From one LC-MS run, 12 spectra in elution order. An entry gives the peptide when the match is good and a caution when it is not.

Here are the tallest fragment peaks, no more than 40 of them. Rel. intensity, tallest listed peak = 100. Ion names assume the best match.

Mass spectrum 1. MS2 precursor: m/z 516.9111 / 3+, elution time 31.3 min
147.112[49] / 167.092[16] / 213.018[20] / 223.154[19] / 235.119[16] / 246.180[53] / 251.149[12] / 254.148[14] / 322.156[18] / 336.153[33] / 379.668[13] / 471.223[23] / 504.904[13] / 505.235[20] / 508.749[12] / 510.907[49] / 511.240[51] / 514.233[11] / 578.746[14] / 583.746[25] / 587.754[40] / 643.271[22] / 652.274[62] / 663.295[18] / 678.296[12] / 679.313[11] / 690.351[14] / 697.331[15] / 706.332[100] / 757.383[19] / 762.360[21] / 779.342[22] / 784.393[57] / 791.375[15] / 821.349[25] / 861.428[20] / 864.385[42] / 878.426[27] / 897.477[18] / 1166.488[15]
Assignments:
147.11 → y1
235.12 → b2
246.18 → y2
336.15 → b5++
379.67 → b6++
471.22 → y11+++
510.91 → p-H2O+++
511.24 → p-NH3+++
514.23 → b8-H2O++
578.75 → b9-H2O++
587.75 → b9++
643.27 → b10-H2O++
652.27 → b10++
690.35 → y5
697.33 → y11-H2O++
706.33 → y11++
878.43 → y7
Best hit: HPQNH(cam)STWEEVK
Match confidence: favoured
Close rivals: nothing close

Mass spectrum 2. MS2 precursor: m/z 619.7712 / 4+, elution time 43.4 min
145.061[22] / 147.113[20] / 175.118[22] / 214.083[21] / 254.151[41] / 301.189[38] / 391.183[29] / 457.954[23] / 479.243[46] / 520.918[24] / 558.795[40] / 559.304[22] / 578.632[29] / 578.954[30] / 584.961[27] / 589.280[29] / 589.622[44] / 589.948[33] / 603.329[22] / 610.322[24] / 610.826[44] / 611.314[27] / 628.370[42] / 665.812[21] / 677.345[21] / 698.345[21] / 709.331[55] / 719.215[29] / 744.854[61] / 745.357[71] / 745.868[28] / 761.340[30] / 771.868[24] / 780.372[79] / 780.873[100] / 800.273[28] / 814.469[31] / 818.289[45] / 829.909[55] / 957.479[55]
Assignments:
145.06 → b2
391.18 → y3
665.81 → y11++
698.35 → y5
709.33 → y12++
719.22 → b8
744.85 → y13++
745.36 → y13++ isotope
771.87 → y14-NH3++
780.37 → y14++
780.87 → y14++ isotope
800.27 → b9-H2O
818.29 → b9
829.91 → y15++
Best hit: SGGDDDGDVVAASASAHHEH(cam)IKDE
Match confidence: outside chance
Close rivals: SGGDDDGDVVAASASAHH(cam)EHIKDE [outside chance]; SGGDDDGDVVAASASAH(cam)HEHIKDE [outside chance]
The peaks do not settle the modification site.

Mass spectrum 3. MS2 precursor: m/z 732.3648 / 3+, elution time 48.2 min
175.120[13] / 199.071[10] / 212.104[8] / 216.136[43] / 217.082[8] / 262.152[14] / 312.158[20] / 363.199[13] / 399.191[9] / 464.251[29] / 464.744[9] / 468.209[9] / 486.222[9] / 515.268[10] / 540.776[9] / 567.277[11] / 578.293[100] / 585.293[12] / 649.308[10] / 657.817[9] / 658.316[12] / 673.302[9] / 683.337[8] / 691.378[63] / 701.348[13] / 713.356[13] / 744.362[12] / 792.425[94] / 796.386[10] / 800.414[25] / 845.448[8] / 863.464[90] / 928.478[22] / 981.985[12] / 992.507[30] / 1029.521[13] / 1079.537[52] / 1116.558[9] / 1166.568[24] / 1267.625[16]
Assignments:
175.12 → y1
199.07 → internal SE-H2O
216.14 → b2
217.08 → internal SE
262.15 → y2
312.16 → internal PVD
363.20 → y3
399.19 → internal PVDS
464.25 → y4
464.74 → b9++
486.22 → internal PVDSS
515.27 → b10++
578.29 → y5
585.29 → internal PVDSSV
657.82 → b13-H2O++
658.32 → b13-NH3++
683.34 → b7-H2O
691.38 → y6
701.35 → b7
792.43 → y7
800.41 → b8
845.45 → y8-H2O
863.46 → y8
928.48 → b9
992.51 → y9
1029.52 → b10
1079.54 → y10
1116.56 → b11
1166.57 → y11
1267.63 → y12
Best hit: SKPVDSSVQTSSEATLNTTSR
Match confidence: secure
Close rivals: nothing close

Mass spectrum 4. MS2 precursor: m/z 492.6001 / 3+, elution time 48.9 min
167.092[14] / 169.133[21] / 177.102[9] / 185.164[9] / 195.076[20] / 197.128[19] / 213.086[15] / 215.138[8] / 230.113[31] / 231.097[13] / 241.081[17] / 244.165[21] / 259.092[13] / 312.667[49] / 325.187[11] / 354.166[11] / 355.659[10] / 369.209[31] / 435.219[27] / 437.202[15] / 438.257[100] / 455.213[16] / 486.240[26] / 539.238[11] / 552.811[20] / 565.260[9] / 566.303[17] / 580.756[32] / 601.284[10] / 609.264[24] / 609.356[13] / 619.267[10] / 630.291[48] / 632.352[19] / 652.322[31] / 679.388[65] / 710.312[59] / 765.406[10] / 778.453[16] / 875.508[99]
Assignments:
169.13 → internal PV-CO
197.13 → internal PV
215.14 → internal LT
230.11 → internal TQ
231.10 → a2
241.08 → b2-H2O
244.17 → y2
259.09 → b2
325.19 → internal QPV
354.17 → b3-H2O
438.26 → y7++
455.21 → b4-H2O
552.81 → y9++
566.30 → y4
601.28 → b5
609.36 → y10++
632.35 → internal PVLQH(cam)
679.39 → y5
778.45 → y6
875.51 → y7
Best hit: EELTQPVLQH(cam)PK
Match confidence: favoured
Close rivals: nothing close

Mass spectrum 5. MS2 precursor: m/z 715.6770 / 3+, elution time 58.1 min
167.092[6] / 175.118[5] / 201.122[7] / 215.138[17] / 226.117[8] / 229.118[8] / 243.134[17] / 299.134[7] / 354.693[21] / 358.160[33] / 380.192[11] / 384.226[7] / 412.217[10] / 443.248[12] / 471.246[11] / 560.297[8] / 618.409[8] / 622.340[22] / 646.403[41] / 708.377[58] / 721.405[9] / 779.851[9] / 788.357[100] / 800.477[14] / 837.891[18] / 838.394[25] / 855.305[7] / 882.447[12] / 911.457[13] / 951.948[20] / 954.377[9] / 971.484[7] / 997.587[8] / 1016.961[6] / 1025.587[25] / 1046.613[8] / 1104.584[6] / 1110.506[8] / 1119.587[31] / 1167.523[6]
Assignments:
175.12 → y1
201.12 → internal DI-CO
215.14 → a2
229.12 → internal DI
243.13 → b2
358.16 → b3
443.25 → a4
471.25 → b4
622.34 → y5
721.41 → y6
779.85 → y13-NH3++
788.36 → y13++
837.89 → y14++
838.39 → y14++ isotope
951.95 → y16++
1110.51 → y9
Best hit: LEDIVPSSH(cam)NC(cam)DVPHVNR
Match confidence: outside chance
Close rivals: nothing close

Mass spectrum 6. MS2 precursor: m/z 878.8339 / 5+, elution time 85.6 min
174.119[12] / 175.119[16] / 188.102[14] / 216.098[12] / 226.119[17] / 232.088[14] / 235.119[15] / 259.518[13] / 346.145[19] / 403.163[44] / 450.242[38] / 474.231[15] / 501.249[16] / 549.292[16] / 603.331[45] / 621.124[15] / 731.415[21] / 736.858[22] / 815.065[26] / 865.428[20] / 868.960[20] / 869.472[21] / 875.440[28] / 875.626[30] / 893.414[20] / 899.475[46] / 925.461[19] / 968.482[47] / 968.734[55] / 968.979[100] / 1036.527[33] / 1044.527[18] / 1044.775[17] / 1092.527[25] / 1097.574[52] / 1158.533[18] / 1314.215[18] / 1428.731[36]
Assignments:
175.12 → y1
188.10 → a2
216.10 → b2
403.16 → b4-NH3
450.24 → y8++
501.25 → b5-H2O
549.29 → y10++
603.33 → y5
899.48 → y8
1097.57 → y10
1428.73 → y13
Best hit: QSFGVPPPHVDAPPQPHGLYQSQPHFDPYAPTPQAPAPYR as its M+1 isotope
Match confidence: uncertain
Close rivals: nothing close

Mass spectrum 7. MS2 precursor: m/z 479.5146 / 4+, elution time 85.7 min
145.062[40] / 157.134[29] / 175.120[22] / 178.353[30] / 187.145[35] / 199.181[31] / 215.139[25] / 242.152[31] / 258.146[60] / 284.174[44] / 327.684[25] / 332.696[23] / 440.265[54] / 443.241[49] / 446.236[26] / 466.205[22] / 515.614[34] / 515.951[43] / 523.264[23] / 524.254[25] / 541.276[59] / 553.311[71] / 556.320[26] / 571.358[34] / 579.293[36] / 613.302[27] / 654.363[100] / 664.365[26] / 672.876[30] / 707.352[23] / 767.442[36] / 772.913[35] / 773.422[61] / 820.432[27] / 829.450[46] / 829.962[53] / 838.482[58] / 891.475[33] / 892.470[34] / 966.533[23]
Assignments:
145.06 → b2
242.15 → internal QL
258.15 → b3
284.17 → y2
327.68 → y5++
466.21 → internal AEHQ
515.61 → y13+++
515.95 → y13+++ isotope
523.26 → y4-H2O
524.25 → y4-NH3
541.28 → y4
553.31 → y14+++
654.36 → y5
664.37 → y11-NH3++
672.88 → y11++
767.44 → y6
772.91 → y13++
829.45 → y14++
838.48 → y7
966.53 → y8
Best hit: SGILAEHQLQALLQEHK
Match confidence: secure
Close rivals: nothing close

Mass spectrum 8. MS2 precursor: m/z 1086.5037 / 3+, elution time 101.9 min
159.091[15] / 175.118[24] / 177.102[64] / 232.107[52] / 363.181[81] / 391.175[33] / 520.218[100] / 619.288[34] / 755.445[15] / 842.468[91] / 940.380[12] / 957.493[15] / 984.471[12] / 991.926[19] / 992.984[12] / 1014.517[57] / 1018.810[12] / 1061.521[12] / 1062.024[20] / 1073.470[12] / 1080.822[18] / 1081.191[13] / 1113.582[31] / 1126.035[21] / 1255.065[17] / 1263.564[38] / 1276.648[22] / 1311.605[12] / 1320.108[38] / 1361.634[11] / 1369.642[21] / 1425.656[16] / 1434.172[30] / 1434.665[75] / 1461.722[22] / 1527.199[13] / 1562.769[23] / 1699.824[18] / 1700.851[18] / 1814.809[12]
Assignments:
159.09 → imm. W
175.12 → y1
177.10 → a1
363.18 → a2
391.18 → b2
520.22 → b3
619.29 → b4
755.45 → y6
842.47 → y7
957.49 → y8
984.47 → y18-NH3++
992.98 → y18++
1014.52 → y9
1061.52 → y19++
1062.02 → y19++ isotope
1080.82 → p-NH3+++
1113.58 → y10
1126.04 → y20++
1255.07 → y22-NH3++
1263.56 → y22++
1276.65 → y11
1311.61 → y23-NH3++
1320.11 → y23++
1369.64 → y24++
1425.66 → y25-NH3++
1434.17 → y25++
1434.67 → y25++ isotope
1461.72 → y13
1527.20 → y26++
1562.77 → y14
1699.82 → y15
Best hit: (cam)-FWEVIC(cam)DEHGIDHTGQYVGDSPLQLER
Match confidence: favoured
Close rivals: nothing close

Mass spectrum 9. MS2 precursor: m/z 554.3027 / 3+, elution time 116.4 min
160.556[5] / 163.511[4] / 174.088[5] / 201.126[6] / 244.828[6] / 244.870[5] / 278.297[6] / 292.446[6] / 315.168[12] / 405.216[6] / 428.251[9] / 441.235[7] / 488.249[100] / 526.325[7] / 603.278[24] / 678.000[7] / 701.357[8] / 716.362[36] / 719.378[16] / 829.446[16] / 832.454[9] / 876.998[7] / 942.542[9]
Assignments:
174.09 → a2
201.13 → internal SI
315.17 → b3
405.22 → internal LYQ
428.25 → b4
488.25 → y4
603.28 → y5
716.36 → y6
719.38 → b6
829.45 → y7
832.45 → b7
Best hit: NSILYQLLLDPSER
Match confidence: secure
Close rivals: nothing close

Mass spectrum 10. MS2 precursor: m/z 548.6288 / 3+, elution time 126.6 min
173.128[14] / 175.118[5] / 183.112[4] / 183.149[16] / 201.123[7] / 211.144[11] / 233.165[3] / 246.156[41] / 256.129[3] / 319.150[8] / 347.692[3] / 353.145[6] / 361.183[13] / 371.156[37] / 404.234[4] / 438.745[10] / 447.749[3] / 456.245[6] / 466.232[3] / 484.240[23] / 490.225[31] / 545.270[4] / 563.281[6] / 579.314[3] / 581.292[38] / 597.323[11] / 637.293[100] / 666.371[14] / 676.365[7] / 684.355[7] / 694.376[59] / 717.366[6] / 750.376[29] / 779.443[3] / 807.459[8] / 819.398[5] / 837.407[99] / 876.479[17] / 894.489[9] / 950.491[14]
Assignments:
173.13 → internal IS-CO
175.12 → y1
183.11 → internal IS-H2O
183.15 → a2
201.12 → internal IS
211.14 → b2
246.16 → y2
256.13 → internal PGT
319.15 → y5++
361.18 → y3
371.16 → internal PGTD
484.24 → internal PGTDI
490.23 → y4
563.28 → b6-H2O
581.29 → b6
597.32 → internal PGTDII
637.29 → y5
676.37 → b7-H2O
694.38 → b7
717.37 → y13++
750.38 → y6
807.46 → b8
819.40 → y7-H2O
837.41 → y7
876.48 → b9-H2O
894.49 → b9
950.49 → y8
Best hit: PLPGTDIISLFEDAR
Match confidence: secure
Close rivals: nothing close

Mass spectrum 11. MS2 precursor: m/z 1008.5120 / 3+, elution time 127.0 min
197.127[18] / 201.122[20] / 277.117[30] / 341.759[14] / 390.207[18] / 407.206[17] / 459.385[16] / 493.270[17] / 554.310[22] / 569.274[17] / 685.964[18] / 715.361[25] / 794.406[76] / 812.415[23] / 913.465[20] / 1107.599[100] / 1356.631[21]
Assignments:
197.13 → internal PV
201.12 → internal TV
277.12 → b2
390.21 → b3
554.31 → y10++
715.36 → y6
794.41 → y7-H2O
812.42 → y7
913.47 → b8
1107.60 → y10
1356.63 → b13
Best hit: FELPPETVAAGDEFAASLAPVVPES(-h2o)EQLK
Match confidence: outside chance
Close rivals: FELPPETVAAGDEFAASLAPVVPE(-h2o)SEQLK [outside chance]; FELPPETVAAGDEFAASLAPVVPESE(-h2o)QLK [outside chance]
The peaks do not settle the modification site.

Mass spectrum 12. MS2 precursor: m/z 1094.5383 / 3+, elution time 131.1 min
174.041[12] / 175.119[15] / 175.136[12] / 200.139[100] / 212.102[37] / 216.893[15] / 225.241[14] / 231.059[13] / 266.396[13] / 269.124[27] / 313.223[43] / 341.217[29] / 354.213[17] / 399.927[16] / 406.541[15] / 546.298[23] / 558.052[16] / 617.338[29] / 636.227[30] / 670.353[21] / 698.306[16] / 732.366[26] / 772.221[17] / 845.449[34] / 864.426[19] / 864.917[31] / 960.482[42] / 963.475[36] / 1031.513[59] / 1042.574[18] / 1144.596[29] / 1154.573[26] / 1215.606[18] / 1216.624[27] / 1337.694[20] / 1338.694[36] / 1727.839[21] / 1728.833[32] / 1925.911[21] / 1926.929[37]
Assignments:
175.12 → y1
212.10 → internal PGG
269.12 → internal PGGG
546.30 → y6
617.34 → y7
732.37 → y8
845.45 → y9
864.43 → y17++
960.48 → y10
963.48 → y19++
1031.51 → y11
1144.60 → y12
1338.69 → b14-H2O
1727.84 → y17
1728.83 → y17 isotope
Best hit: RILSDTGMTPGGGIPTPNWDALADIDAGGGVTR
Match confidence: probable
Close rivals: nothing close

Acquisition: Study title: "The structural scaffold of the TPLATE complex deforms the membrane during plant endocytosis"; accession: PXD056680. Species of origin: Arabidopsis thaliana. Protein cleavage by trypsin.